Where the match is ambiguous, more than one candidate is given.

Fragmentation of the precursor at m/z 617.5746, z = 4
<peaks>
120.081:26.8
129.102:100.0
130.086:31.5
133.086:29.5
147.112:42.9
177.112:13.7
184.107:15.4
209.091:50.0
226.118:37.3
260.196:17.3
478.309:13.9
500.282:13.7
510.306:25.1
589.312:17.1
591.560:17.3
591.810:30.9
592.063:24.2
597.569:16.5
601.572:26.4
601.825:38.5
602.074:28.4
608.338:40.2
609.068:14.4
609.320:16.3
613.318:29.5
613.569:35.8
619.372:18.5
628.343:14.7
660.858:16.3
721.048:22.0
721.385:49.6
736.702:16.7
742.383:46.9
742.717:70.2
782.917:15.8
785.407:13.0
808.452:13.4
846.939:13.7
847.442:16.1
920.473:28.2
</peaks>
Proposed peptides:
1) NKGSLQFEDKWDFM[+15.9949]RPIVLK - strong, 90%
PTMs: oxidation on M14; Molecular formula: C113H175N29O31S; Monoisotopic mass: 2466.2730 Da; Share of listed intensity explained: 62%; Bonds covered: 8 of 19; Protein: Cullin-5 (CUL5, Q93034); Location: 9-28; Precursor neutral mass: 2466.269 Da; Order not fixed by the main ion series: N1-K2, G3-L5, E8-K10, W11-D12, F13-V18
Fragment ions:
<peaks>
120.081:26.8 imm. F
129.102:100.0 y1-18
130.086:31.5 y1-17
133.086:29.5 n/a
147.112:42.9 y1
177.112:13.7 n/a
184.107:15.4 n/a
209.091:50.0 n/a
226.118:37.3 b2-17
260.196:17.3 y2
478.309:13.9 y8-64^2+
500.282:13.7 b5
510.306:25.1 y8^2+
589.312:17.1 n/a
591.560:17.3 n/a
591.810:30.9 n/a
592.063:24.2 n/a
597.569:16.5 n/a
601.572:26.4 precursor-64^4+
601.825:38.5 precursor-64^4+ isotope
602.074:28.4 precursor-64^4+ 2nd isotope
608.338:40.2 n/a
609.068:14.4 n/a
609.320:16.3 n/a
613.318:29.5 precursor-17^4+
613.569:35.8 precursor-17^4+ isotope
619.372:18.5 n/a
628.343:14.7 b6
660.858:16.3 y10^2+
721.048:22.0 n/a
721.385:49.6 n/a
736.702:16.7 b18^3+
742.383:46.9 y18^3+
742.717:70.2 y18^3+ isotope
782.917:15.8 n/a
785.407:13.0 n/a
808.452:13.4 n/a
846.939:13.7 y13^2+
847.442:16.1 y13^2+ isotope
920.473:28.2 y14^2+
</peaks>

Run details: The sample was sourced from Homo sapiens. Proteins were cut into peptides with trypsin. Fragmentation by HCD.